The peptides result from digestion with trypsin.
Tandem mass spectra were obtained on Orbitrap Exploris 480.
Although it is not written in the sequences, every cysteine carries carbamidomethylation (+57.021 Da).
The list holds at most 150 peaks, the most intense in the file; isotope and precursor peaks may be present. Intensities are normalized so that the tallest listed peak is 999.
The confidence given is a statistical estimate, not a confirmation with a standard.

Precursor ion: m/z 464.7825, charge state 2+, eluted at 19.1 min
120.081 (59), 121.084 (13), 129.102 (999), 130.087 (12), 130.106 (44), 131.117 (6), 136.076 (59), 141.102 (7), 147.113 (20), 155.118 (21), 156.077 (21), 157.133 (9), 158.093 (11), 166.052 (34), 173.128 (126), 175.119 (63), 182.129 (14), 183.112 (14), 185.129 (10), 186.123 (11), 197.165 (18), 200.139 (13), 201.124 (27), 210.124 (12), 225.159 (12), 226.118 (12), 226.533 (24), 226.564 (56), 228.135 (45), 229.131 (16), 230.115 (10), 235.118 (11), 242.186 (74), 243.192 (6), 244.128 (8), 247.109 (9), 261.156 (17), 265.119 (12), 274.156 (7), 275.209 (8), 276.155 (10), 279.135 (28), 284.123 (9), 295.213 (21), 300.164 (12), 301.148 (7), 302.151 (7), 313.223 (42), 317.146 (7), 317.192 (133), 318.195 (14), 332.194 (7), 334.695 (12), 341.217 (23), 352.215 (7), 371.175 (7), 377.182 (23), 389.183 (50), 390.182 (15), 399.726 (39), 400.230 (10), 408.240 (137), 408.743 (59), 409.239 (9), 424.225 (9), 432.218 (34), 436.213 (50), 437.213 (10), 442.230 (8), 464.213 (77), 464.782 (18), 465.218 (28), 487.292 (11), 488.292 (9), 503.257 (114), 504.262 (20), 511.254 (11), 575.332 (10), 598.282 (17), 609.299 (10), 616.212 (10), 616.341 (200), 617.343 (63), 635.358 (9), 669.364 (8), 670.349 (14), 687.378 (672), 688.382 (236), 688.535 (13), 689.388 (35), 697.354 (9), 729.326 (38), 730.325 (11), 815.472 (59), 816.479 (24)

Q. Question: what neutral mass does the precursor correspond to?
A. 927.550 Da, i.e. (m/z − 1.00728) × 2.

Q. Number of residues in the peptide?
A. 9 residues.

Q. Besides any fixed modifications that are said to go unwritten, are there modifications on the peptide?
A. Modifications to report: none.

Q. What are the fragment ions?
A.
687.38,y7
688.38,y7 isotope
616.34,y6
408.24,y8++
317.19,y3
503.26,y5
242.19,b2
617.34,y6 isotope
175.12,y1
408.74,y8++ isotope
815.47,y8
313.22,b3
399.73,y8-NH3++
689.39,y7 2nd isotope
432.22,y4
816.48,y8 isotope
295.21,b3-H2O
504.26,y5 isotope
464.78,precursor++
229.13,y2-NH3
670.35,y7-NH3
318.20,y3 isotope
200.14,int. KA
225.16,b2-NH3
300.16,y3-NH3
158.09,y1-NH3
185.13,int. AL
400.23,y8-NH3++ isotope
157.13,int. AL-CO
669.36,y7-H2O
243.19,b2 isotope

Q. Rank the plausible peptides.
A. IKALADAAR [99%]

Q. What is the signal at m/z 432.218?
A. The ion y4 gives the peak at m/z 432.218; it corresponds to the last 4 residues (DAAR), charge 1+.

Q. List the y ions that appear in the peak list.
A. y1, y3, y4, y5, y6, y7 and y8.

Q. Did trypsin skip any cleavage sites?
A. 1 altogether: after K2.